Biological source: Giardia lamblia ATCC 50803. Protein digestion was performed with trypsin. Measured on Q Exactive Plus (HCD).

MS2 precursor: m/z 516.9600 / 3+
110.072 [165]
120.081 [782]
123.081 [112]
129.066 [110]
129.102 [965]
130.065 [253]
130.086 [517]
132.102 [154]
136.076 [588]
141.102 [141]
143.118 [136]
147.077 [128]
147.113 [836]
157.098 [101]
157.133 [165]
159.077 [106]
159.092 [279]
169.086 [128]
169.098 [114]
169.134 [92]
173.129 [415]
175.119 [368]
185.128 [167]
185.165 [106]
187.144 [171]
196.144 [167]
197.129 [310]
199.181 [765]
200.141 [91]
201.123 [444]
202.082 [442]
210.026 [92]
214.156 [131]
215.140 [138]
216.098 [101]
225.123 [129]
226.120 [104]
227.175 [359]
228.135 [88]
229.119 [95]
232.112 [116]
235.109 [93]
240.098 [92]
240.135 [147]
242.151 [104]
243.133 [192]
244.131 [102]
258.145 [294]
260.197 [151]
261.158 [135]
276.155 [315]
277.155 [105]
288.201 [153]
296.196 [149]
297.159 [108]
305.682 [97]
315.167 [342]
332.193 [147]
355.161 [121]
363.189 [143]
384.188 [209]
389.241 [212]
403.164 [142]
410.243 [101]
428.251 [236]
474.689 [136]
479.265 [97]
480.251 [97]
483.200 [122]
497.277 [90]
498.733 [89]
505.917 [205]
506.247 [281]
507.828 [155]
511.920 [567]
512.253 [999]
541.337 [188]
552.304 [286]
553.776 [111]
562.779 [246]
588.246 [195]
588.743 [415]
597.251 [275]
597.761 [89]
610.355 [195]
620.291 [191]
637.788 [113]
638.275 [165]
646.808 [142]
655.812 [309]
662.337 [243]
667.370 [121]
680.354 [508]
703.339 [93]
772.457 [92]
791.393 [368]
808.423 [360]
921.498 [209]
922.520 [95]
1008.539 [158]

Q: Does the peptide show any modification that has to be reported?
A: No, none to report.

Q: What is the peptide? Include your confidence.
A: IISNLSLQQYIEK
Conf.: very high

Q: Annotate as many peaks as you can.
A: [(129.10, "y1-H2O"), (147.11, "y1"), (199.18, "a2"), (136.08, "imm Y"), (130.09, "y1-NH3"), (791.39, "y6-NH3"), (808.42, "y6"), (227.18, "b2"), (315.17, "internal ISN"), (276.16, "y2"), (258.15, "y2-H2O"), (552.30, "y4"), (428.25, "b4"), (389.24, "y3"), (921.50, "y7"), (610.36, "b6-H2O"), (541.34, "b5"), (1008.54, "y8"), (296.20, "b3-H2O"), (297.16, "internal ISN-H2O"), (410.24, "b4-H2O"), (479.27, "y12^3")]